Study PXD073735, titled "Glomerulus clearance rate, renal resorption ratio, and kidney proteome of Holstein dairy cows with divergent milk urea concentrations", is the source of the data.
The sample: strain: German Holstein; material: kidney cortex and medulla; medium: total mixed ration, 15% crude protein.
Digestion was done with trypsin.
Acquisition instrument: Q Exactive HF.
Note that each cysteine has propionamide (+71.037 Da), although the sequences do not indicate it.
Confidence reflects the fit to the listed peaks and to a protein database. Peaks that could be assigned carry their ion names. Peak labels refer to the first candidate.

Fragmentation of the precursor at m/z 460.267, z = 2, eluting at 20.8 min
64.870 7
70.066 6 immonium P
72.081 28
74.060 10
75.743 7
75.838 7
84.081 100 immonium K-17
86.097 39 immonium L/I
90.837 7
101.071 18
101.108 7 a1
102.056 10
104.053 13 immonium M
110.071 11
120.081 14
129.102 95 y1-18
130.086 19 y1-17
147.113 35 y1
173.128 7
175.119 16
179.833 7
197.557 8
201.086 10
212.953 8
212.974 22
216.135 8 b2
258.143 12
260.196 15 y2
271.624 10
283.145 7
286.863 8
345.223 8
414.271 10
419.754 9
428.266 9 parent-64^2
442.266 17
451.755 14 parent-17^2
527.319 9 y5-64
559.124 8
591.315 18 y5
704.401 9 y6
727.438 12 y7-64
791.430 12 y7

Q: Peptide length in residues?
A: Peptide length = 8 residues.

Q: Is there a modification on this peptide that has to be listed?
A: Yes. What should be reported: oxidation on M5.

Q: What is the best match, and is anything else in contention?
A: KSLPM(ox)SLK (85%)